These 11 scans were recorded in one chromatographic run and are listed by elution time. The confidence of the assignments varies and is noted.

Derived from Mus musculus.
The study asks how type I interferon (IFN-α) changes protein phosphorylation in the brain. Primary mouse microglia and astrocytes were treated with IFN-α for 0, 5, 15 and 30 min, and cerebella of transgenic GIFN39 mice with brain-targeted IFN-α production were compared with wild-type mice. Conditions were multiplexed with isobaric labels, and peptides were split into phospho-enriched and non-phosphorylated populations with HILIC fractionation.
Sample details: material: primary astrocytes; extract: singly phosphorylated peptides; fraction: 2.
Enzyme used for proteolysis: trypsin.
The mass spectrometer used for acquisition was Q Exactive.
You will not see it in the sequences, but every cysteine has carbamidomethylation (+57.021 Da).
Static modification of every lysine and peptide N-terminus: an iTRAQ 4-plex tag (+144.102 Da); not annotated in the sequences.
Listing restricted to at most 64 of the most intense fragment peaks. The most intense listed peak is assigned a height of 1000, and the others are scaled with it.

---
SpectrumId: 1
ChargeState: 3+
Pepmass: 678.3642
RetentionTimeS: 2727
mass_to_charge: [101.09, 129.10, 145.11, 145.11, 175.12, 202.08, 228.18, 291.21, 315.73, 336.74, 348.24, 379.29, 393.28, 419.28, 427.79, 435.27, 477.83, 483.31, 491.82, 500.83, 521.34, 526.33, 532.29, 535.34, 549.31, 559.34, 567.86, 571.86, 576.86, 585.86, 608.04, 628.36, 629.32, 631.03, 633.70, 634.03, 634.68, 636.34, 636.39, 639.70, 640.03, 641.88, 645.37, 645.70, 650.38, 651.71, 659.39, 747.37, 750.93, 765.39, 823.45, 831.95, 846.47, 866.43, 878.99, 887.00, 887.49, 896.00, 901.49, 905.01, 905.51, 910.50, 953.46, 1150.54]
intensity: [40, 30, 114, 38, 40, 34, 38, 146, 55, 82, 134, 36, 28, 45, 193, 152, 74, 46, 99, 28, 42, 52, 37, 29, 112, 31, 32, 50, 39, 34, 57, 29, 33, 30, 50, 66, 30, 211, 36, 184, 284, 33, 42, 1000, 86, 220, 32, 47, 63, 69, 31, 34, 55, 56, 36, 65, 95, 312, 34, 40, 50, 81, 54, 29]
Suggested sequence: VKRLS[+79.9663]QSTESNSGK 98%
Calculated monoisotopic mass: 2032.0680 Da; Precursor error: +1.4 ppm; Intensity explained: 52%; Neutral mass: 2032.071 Da
Peak annotations: 291.21 is y(1) | 348.24 is y(2) | 435.27 is y(3) | 549.31 is y(4) | 636.34 is y(5) | 765.39 is y(6) | 866.43 is y(7) | 953.46 is y(8) | 336.74 is b(3)++ | 393.28 is b(4)++ | 532.29 is y(4)-NH3 | 747.37 is y(6)-H2O | 1150.54 is y(10)-H3PO4 | 846.47 is y(13)-H3PO4++ | 427.79 is b(5)-H3PO4++ | 491.82 is b(6)-H3PO4++ | 535.34 is b(7)-H3PO4++ | 585.86 is b(8)-H3PO4++ | 650.38 is b(9)-H3PO4++ | 750.93 is b(11)-H3PO4++ | 645.70 is precursor-H3PO4+++ | 202.08 is internal SN | 145.11 is cleaved tag

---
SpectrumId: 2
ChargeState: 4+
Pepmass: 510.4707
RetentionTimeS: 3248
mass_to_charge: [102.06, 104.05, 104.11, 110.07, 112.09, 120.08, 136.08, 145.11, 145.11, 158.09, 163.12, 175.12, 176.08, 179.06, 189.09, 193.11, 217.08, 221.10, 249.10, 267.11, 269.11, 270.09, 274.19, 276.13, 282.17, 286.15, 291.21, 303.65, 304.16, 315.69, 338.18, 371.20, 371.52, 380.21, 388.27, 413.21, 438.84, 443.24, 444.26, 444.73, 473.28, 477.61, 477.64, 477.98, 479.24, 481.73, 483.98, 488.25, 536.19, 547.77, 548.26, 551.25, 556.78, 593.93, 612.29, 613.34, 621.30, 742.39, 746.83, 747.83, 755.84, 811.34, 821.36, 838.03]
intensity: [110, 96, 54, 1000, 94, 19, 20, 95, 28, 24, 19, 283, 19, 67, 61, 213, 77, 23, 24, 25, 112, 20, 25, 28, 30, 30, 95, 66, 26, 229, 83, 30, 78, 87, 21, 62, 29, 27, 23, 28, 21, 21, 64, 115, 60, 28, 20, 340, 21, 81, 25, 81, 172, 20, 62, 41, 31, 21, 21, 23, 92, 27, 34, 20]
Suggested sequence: HMS[+79.9663]SMEHSEEGLRER 40%; alternatively HMSS[+79.9663]MEHSEEGLRER 30%; alternatively HMSSMEHS[+79.9663]EEGLRER 25%
Neutral mass: 2037.854 Da
Peak annotations for the first candidate: 175.12 is y(1) | 304.16 is y(2) | 315.69 is y(5)++ | 380.21 is y(6)++ | 444.73 is y(7)++ | 488.25 is y(8)++ | 556.78 is y(9)++ | 371.52 is y(9)+++ | 621.30 is y(10)++ | 282.17 is b(1) | 413.21 is b(2) | 158.09 is y(1)-NH3 | 286.15 is y(2)-H2O | 443.24 is y(3)-NH3 | 613.34 is y(5)-NH3 | 742.39 is y(6)-NH3 | 371.20 is y(6)-H2O++ | 479.24 is y(8)-H2O++ | 547.77 is y(9)-H2O++ | 548.26 is y(9)-NH3++ | 612.29 is y(10)-H2O++ | 189.09 is internal SE-CO | 217.08 is internal SE | 249.10 is internal EH-H2O | 267.11 is internal EH | 102.06 is imm(E) | 104.05 is imm(M) | 110.07 is imm(H) | 112.09 is imm(R-NH3) | 145.11 is cleaved tag

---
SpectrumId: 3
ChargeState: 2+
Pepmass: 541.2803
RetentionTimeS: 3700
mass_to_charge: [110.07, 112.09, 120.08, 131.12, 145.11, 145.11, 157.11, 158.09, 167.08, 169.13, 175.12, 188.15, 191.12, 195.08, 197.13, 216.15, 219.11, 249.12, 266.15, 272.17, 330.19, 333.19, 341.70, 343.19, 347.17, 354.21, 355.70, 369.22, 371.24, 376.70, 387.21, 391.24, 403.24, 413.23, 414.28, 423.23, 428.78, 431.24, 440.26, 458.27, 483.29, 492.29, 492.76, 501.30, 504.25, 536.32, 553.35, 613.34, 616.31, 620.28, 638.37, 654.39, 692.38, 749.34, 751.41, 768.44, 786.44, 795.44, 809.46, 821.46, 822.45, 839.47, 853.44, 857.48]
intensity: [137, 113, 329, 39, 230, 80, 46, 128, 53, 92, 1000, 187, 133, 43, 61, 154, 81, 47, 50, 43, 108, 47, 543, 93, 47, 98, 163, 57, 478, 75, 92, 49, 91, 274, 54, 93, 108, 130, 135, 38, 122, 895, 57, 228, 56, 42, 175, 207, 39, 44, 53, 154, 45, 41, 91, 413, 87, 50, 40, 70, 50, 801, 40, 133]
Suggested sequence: ANTLS[+79.9663]PVR 99%
Calculated monoisotopic mass: 1080.5451 Da; Precursor error: +0.9 ppm; Intensity explained: 53%; Neutral mass: 1080.546 Da
Peak annotations: 175.12 is y(1) | 371.24 is y(3) | 216.15 is b(1) | 330.19 is b(2) | 431.24 is b(3) | 157.11 is y(1)-H2O | 158.09 is y(1)-NH3 | 354.21 is y(3)-NH3 | 440.26 is y(4)-H3PO4 | 553.35 is y(5)-H3PO4 | 654.39 is y(6)-H3PO4 | 768.44 is y(7)-H3PO4 | 413.23 is b(3)-H2O | 613.34 is b(5)-H3PO4 | 809.46 is b(7)-H3PO4 | 188.15 is a(1) | 403.24 is a(3) | 492.29 is precursor-H3PO4++ | 169.13 is internal PV-CO | 197.13 is internal PV | 112.09 is imm(R-NH3) | 145.11 is cleaved tag

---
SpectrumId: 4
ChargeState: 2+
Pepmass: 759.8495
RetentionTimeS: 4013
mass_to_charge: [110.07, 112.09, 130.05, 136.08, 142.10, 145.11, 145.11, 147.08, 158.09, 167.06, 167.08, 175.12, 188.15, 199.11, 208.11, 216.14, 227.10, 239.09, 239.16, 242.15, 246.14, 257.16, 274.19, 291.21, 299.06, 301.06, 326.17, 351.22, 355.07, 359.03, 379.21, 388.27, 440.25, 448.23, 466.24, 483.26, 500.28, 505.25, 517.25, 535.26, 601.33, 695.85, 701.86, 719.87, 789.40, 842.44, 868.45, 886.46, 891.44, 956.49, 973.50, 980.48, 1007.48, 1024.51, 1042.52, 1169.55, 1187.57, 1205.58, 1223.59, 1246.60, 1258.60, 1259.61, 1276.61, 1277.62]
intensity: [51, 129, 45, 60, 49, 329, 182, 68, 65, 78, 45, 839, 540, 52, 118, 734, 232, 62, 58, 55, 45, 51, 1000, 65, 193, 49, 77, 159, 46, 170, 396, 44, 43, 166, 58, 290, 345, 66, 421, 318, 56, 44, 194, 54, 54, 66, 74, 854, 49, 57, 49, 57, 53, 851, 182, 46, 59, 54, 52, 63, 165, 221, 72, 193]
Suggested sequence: AYSS[+79.9663]PSTTPEVR 75%; alternatively AYS[+79.9663]SPSTTPEVR 20%
Neutral mass: 1517.684 Da
Peak annotations for the first candidate: 175.12 is y(1) | 274.19 is y(2) | 500.28 is y(4) | 601.33 is y(5) | 886.46 is y(8) | 216.14 is b(1) | 379.21 is b(2) | 466.24 is b(3) | 158.09 is y(1)-NH3 | 257.16 is y(2)-NH3 | 483.26 is y(4)-NH3 | 868.45 is y(8)-H2O | 1042.52 is y(10)-H3PO4 | 1205.58 is y(11)-H3PO4 | 448.23 is b(3)-H2O | 535.26 is b(4)-H3PO4 | 1246.60 is b(11)-H3PO4 | 188.15 is a(1) | 351.22 is a(2) | 199.11 is internal TP | 227.10 is internal PE | 326.17 is internal PEV | 112.09 is imm(R-NH3) | 136.08 is imm(Y) | 145.11 is cleaved tag

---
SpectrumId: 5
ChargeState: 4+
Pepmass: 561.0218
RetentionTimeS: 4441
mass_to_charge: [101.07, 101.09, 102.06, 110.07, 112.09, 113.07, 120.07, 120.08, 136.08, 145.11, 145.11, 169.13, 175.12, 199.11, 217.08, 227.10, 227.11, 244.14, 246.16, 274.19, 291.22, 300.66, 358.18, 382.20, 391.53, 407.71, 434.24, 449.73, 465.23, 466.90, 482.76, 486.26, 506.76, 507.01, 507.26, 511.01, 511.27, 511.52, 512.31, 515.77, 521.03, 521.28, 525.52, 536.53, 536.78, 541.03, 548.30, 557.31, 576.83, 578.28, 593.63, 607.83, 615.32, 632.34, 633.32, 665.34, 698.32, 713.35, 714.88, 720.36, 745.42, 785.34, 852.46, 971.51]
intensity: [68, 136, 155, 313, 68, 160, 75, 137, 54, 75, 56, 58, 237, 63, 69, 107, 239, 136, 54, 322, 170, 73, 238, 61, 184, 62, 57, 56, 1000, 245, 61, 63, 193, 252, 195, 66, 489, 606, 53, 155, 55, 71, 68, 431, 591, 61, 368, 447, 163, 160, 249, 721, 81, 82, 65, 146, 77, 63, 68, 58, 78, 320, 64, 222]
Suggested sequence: TES[+79.9663]RDVDSRPEIQRLDT 70%; alternatively T[+79.9663]ESRDVDSRPEIQRLDT 30%
Neutral mass: 2240.058 Da
Peak annotations for the first candidate: 120.07 is y(1) | 632.34 is y(5) | 745.42 is y(6) | 971.51 is y(8) | 486.26 is y(8)++ | 607.83 is y(10)++ | 665.34 is y(11)++ | 714.88 is y(12)++ | 246.16 is b(1) | 102.06 is y(1)-H2O | 217.08 is y(2)-H2O | 300.66 is b(4)-H3PO4++ | 358.18 is b(5)-H3PO4++ | 407.71 is b(6)-H3PO4++ | 465.23 is b(7)-H3PO4++ | 536.53 is precursor-H3PO4++++ | 101.07 is imm(Q) | 112.09 is imm(R-NH3) | 145.11 is cleaved tag | 536.78 is precursor-H3PO4++++ iso1

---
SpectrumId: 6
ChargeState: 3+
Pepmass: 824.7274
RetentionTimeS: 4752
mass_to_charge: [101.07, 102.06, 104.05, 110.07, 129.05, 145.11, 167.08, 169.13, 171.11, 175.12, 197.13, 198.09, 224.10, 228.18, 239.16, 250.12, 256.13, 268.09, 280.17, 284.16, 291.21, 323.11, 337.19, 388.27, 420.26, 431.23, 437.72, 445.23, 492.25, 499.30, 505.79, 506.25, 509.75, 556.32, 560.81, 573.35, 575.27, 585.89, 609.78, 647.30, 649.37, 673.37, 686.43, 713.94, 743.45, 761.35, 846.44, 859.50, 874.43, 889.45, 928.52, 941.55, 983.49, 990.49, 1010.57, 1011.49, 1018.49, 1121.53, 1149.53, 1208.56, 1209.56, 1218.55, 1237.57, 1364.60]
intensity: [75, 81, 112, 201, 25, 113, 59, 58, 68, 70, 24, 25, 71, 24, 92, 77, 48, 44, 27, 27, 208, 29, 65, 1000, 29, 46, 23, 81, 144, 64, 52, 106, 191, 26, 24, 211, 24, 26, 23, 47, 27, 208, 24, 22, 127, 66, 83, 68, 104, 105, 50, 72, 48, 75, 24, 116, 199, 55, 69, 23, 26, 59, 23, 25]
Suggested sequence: RLSGDSEEMSQS[+79.9663]PTGLGQPK 70%; alternatively RLSGDSEEMS[+79.9663]QSPTGLGQPK 30%
Neutral mass: 2471.160 Da
Peak annotations for the first candidate: 291.21 is y(1) | 388.27 is y(2) | 573.35 is y(4) | 686.43 is y(5) | 743.45 is y(6) | 941.55 is y(8) | 673.37 is b(5) | 337.19 is b(5)++ | 889.45 is b(7) | 445.23 is b(7)++ | 1018.49 is b(8) | 509.75 is b(8)++ | 1149.53 is b(9) | 575.27 is b(9)++ | 499.30 is y(3)-NH3 | 556.32 is y(4)-NH3 | 1010.57 is y(9)-H3PO4 | 505.79 is y(9)-H3PO4++ | 1218.55 is b(10)-H2O | 609.78 is b(10)-H2O++ | 990.49 is a(8) | 1121.53 is a(9) | 171.11 is internal GL | 256.13 is internal PTG | 101.07 is imm(Q) | 102.06 is imm(E) | 104.05 is imm(M) | 145.11 is cleaved tag

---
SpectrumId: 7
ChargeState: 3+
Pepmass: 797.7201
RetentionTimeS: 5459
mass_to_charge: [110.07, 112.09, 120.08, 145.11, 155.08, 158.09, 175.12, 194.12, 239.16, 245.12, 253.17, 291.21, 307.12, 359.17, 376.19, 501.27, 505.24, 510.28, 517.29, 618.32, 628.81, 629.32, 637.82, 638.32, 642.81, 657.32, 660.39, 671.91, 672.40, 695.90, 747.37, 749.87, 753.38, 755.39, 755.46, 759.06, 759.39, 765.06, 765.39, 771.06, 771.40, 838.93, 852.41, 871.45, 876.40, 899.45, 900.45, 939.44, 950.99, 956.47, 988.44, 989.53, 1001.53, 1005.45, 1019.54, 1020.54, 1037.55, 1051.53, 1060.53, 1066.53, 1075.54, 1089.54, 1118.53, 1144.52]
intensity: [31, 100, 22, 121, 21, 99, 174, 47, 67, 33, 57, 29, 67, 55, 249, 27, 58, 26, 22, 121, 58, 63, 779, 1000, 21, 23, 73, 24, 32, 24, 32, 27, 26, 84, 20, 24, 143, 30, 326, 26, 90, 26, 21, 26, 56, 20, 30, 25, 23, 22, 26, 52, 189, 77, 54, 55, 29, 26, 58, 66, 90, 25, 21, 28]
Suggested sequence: KS[+79.9663]SSLMDIREEELEGGSR 35%; alternatively KSS[+79.9663]SLMDIREEELEGGSR 35%; alternatively KSSS[+79.9663]LMDIREEELEGGSR 25%
Neutral mass: 2390.138 Da
Peak annotations for the first candidate: 175.12 is y(1) | 376.19 is y(4) | 505.24 is y(5) | 618.32 is y(6) | 747.37 is y(7) | 876.40 is y(8) | 1005.45 is y(9) | 637.82 is y(11)++ | 871.45 is b(5) | 158.09 is y(1)-NH3 | 245.12 is y(2)-NH3 | 359.17 is y(4)-NH3 | 1144.52 is y(10)-NH3 | 628.81 is y(11)-H2O++ | 660.39 is b(4)-H3PO4 | 1019.54 is b(7)-H3PO4 | 510.28 is b(7)-H3PO4++ | 765.06 is precursor-H3PO4+++ | 112.09 is imm(R-NH3) | 145.11 is cleaved tag | 629.32 is y(11)-H2O++ iso1 | 638.32 is y(11)++ iso1 | 1020.54 is b(7)-H3PO4 iso1

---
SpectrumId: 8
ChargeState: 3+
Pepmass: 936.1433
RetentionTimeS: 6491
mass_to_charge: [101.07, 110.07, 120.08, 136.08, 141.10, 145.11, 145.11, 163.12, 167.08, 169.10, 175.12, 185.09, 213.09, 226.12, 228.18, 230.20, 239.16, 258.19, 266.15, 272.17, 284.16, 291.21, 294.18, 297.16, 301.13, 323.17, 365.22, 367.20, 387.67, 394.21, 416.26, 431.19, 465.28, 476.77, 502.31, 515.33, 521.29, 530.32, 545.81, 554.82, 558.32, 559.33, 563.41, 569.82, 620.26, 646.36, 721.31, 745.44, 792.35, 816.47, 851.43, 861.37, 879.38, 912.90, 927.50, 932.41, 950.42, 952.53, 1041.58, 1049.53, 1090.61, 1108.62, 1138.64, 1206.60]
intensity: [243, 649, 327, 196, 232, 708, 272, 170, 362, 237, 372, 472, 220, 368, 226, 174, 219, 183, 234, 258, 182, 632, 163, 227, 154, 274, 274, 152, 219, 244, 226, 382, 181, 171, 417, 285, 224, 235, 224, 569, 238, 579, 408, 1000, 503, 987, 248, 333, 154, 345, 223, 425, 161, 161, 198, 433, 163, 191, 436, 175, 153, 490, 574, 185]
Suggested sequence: LSAVS[+79.9663]SRPTT[+79.9663]PPVAPPQAVSGPNK 30%; alternatively LSAVSS[+79.9663]RPTT[+79.9663]PPVAPPQAVSGPNK 30%; alternatively LSAVS[+79.9663]S[+79.9663]RPTTPPVAPPQAVSGPNK 20%; alternatively LSAVS[+79.9663]SRPT[+79.9663]TPPVAPPQAVSGPNK 5%
Neutral mass: 2805.408 Da
Peak annotations for the first candidate: 291.21 is y(1) | 502.31 is y(3) | 559.33 is y(4) | 646.36 is y(5) | 745.44 is y(6) | 816.47 is y(7) | 1041.58 is y(9) | 521.29 is y(9)++ | 1138.64 is y(10) | 569.82 is y(10)++ | 258.19 is b(1) | 416.26 is b(3) | 515.33 is b(4) | 927.50 is y(8)-NH3 | 1206.60 is b(10)-H3PO4 | 230.20 is a(1) | 266.15 is internal APP | 294.18 is internal PPV | 297.16 is internal PQA | 323.17 is internal PPQ | 365.22 is internal PPVA | 394.21 is internal APPQ | 101.07 is imm(Q) | 145.11 is cleaved tag

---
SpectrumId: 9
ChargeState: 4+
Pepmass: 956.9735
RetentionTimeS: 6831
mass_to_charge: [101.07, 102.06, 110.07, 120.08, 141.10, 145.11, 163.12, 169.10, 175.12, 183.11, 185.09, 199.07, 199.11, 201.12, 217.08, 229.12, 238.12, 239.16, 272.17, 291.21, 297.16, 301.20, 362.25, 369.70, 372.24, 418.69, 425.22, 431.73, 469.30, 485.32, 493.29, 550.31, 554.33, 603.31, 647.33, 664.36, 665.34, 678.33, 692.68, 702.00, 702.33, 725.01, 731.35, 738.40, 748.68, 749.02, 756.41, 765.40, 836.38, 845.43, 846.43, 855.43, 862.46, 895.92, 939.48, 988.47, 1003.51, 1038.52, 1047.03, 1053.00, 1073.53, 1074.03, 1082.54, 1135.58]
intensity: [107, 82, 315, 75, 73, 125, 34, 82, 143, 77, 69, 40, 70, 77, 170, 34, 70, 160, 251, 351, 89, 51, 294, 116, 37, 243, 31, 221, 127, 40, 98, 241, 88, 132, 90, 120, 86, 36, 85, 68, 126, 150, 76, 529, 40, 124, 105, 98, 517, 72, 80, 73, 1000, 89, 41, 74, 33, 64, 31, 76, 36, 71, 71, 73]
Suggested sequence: RVS[+79.9663]GPDPKPGSNCSPAQSALSEVSSVPTNGMAK 99%
Calculated monoisotopic mass: 3823.8600 Da; Precursor error: +1.3 ppm; Intensity explained: 73%; Neutral mass: 3823.865 Da
Peak annotations: 291.21 is y(1) | 362.25 is y(2) | 493.29 is y(3) | 550.31 is y(4) | 664.36 is y(5) | 765.40 is y(6) | 862.46 is y(7) | 431.73 is y(7)++ | 1135.58 is y(10) | 836.38 is b(6) | 418.69 is b(6)++ | 603.31 is b(8)++ | 988.47 is b(16)++ | 702.00 is b(17)+++ | 647.33 is y(5)-NH3 | 845.43 is y(7)-NH3 | 469.30 is b(3)-H3PO4 | 738.40 is b(6)-H3PO4 | 369.70 is b(6)-H3PO4++ | 554.33 is b(8)-H3PO4++ | 855.43 is b(14)-H3PO4++ | 895.92 is b(14)-NH3++ | 939.48 is b(16)-H3PO4++ | 1003.51 is b(17)-H3PO4++ | 1047.03 is b(18)-H3PO4++ | 1082.54 is b(19)-H3PO4++ | 141.10 is internal PA-CO | 169.10 is internal PA | 183.11 is internal LS-H2O | 185.09 is internal SP | 199.07 is internal SE-H2O | 199.11 is internal PT | 201.12 is internal LS | 217.08 is internal SE | 229.12 is internal EV | 297.16 is internal PAQ | 101.07 is imm(Q) | 102.06 is imm(E) | 145.11 is cleaved tag | 702.33 is b(17)+++ iso1

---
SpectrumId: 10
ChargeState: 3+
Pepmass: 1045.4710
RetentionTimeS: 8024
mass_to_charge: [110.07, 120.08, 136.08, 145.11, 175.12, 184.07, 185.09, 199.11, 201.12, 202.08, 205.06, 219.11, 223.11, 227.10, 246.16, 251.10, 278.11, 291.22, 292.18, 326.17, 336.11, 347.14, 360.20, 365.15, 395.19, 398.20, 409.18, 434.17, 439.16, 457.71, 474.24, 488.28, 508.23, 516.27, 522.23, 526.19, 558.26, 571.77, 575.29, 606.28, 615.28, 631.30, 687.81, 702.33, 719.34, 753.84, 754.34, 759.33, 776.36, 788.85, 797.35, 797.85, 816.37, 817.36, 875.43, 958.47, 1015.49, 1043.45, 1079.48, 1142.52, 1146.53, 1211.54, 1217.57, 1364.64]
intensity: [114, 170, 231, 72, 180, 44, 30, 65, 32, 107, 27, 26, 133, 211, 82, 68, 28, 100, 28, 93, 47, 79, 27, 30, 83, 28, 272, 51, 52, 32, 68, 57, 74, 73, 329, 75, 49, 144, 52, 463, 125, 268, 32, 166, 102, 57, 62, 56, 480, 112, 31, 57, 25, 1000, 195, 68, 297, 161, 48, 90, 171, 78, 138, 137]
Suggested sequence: FSHDADPEVSYNSIFAM[+15.9949]GMVGSGTNNAR 55%; alternatively FSHDADPEVSYNSIFAMGM[+15.9949]VGSGTNNAR 45%
Neutral mass: 3133.391 Da
Peak annotations for the first candidate: 175.12 is y(1) | 246.16 is y(2) | 360.20 is y(3) | 474.24 is y(4) | 575.29 is y(5) | 719.34 is y(7) | 776.36 is y(8) | 875.43 is y(9) | 292.18 is b(1) | 516.27 is b(3) | 631.30 is b(4) | 702.33 is b(5) | 817.36 is b(6) | 409.18 is b(6)++ | 457.71 is b(7)++ | 1043.45 is b(8) | 522.23 is b(8)++ | 1142.52 is b(9) | 571.77 is b(9)++ | 615.28 is b(10)++ | 753.84 is b(12)++ | 797.35 is b(13)++ | 558.26 is y(5)-NH3 | 759.33 is y(8)-NH3 | 1146.53 is y(12)-CH4SO | 1217.57 is y(13)-CH4SO | 1364.64 is y(14)-CH4SO | 1211.54 is b(10)-H2O | 606.28 is b(10)-H2O++ | 687.81 is b(11)-H2O++ | 488.28 is a(3) | 184.07 is internal NS-H2O | 199.11 is internal PE-CO | 201.12 is internal SI | 202.08 is internal NS | 205.06 is internal M[+15.9949]G | 219.11 is internal FA | 223.11 is internal SY-CO | 227.10 is internal PE | 251.10 is internal SY | 278.11 is internal YN | 326.17 is internal PEV | 336.11 is internal M[+15.9949]GM | 347.14 is internal SYN-H2O | 365.15 is internal SYN | 439.16 is internal HDAD | 110.07 is imm(H) | 120.08 is imm(F) | 136.08 is imm(Y) | 145.11 is cleaved tag | 754.34 is b(12)++ iso1 | 797.85 is b(13)++ iso1

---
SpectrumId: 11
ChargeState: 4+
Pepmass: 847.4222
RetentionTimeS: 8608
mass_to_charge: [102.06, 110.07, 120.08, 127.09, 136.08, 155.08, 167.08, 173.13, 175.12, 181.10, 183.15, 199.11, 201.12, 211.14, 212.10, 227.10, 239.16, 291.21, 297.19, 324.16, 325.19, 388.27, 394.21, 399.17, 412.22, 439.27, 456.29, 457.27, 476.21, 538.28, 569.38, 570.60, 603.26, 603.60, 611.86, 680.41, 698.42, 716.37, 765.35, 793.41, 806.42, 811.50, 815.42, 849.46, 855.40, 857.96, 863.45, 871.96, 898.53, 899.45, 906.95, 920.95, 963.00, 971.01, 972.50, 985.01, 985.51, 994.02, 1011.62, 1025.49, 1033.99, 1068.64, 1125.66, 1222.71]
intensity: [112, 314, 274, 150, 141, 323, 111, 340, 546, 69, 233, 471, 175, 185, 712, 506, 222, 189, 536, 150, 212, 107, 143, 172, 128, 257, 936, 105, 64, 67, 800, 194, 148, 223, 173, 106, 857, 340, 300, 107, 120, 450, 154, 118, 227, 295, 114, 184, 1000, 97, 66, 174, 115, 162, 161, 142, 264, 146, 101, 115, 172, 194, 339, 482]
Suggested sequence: RSS[+79.9663]GGGAATTPRHS[+79.9663]PTLPEPGGLSLELPLAR 35%; alternatively RS[+79.9663]SGGGAATTPRHS[+79.9663]PTLPEPGGLSLELPLAR 30%; alternatively RSS[+79.9663]GGGAAT[+79.9663]TPRHSPTLPEPGGLSLELPLAR 5%; alternatively RSSGGGAATT[+79.9663]PRHS[+79.9663]PTLPEPGGLSLELPLAR 5%
Neutral mass: 3385.660 Da
Peak annotations for the first candidate: 175.12 is y(1) | 456.29 is y(4) | 569.38 is y(5) | 698.42 is y(6) | 811.50 is y(7) | 898.53 is y(8) | 1011.62 is y(9) | 1068.64 is y(10) | 1125.66 is y(11) | 1222.71 is y(12) | 611.86 is y(12)++ | 399.17 is b(7)++ | 439.27 is y(4)-NH3 | 680.41 is y(6)-H2O | 457.27 is b(3)-H3PO4 | 476.21 is b(9)-H2O++ | 972.50 is b(10)-H3PO4 | 765.35 is b(14)-H3PO4++ | 920.95 is b(17)-H3PO4++ | 1033.99 is b(19)-H3PO4++ | 127.09 is internal PG-CO | 155.08 is internal PG | 173.13 is internal LS-CO | 181.10 is internal TP-H2O | 183.15 is internal LP-CO | 199.11 is internal TP | 201.12 is internal LS | 211.14 is internal LP | 212.10 is internal PGG | 227.10 is internal PE | 324.16 is internal PEP | 325.19 is internal PGGL | 412.22 is internal PGGLS | 538.28 is internal PTLPE | 102.06 is imm(E) | 110.07 is imm(H)